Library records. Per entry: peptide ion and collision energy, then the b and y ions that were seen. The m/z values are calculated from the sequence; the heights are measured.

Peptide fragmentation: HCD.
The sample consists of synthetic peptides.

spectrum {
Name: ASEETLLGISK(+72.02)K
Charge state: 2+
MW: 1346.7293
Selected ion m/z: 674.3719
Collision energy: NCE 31
m/z        RA         Ion
--------------------------------
147.113    75         y1
159.076    28         b2
288.119    10         b3
347.229    25         y2
417.162    10         b4
434.261    48         y3
518.209    12         b5
547.345    9          y4
604.366    100        y5
717.451    68         y6
744.377    7          b7
830.535    32         y7
914.483    2          b9
931.582    48         y8
1060.625   14         y9
1189.667   6          y10
1276.699   1          y11
}

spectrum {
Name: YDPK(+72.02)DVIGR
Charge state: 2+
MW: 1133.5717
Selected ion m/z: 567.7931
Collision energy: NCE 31
m/z        RA         Ion
--------------------------------
175.119    10         y1
232.140    8          y2
279.098    12         b2
345.224    7          y3
380.222    1          y6^2
428.748    100        y7^2
444.293    6          y4
486.261    6          y8^2
559.320    21         y5
759.436    7          y6
790.362    1          b6
856.489    48         y7
903.446    2          b7
971.516    1          y8
}

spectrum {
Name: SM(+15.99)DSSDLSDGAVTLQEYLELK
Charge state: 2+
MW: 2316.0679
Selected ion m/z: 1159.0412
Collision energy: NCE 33
m/z        RA         Ion
--------------------------------
147.113    67         y1
235.075    100        b2
260.197    46         y2
350.102    81         b3
665.387    81         y5
922.488    54         y7
1136.620   92         y9
}

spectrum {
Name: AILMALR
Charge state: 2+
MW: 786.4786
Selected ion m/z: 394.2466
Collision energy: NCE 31
m/z        RA         Ion
--------------------------------
175.119    13         y1
185.128    34         b2
245.644    1          y4^2
288.203    3          y2
298.213    5          b3
302.186    2          y5^2
358.728    1          y6^2
359.240    23         y3
429.253    1          b4
490.281    44         y4
500.290    1          b5
603.365    100        y5
613.374    1          b6
716.449    2          y6
}

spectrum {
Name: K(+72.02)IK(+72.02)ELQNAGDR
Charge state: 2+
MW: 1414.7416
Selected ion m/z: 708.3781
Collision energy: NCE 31
m/z        RA         Ion
--------------------------------
175.119    25         y1
290.146    2          y2
314.207    27         b2
347.167    14         y3
418.204    9          y4
514.324    27         b3
532.247    22         y5
535.298    1          b8^2
551.778    4          y9^2
643.366    13         b4
660.306    20         y6
756.450    3          b5
773.390    39         y7
902.433    49         y8
998.552    1          b7
1069.589   1          b8
1102.549   100        y9
1215.633   11         y10
}

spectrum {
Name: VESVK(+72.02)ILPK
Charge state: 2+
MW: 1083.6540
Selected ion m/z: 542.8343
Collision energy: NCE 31
m/z        RA         Ion
--------------------------------
147.113    50         y1
229.118    79         b2
244.166    99         y2
308.171    1          b5^2
316.150    20         b3
357.250    30         y3
415.219    3          b4
470.334    26         y4
615.335    4          b5
670.450    20         y5
728.419    5          b6
769.518    13         y6
856.550    100        y7
985.593    20         y8
}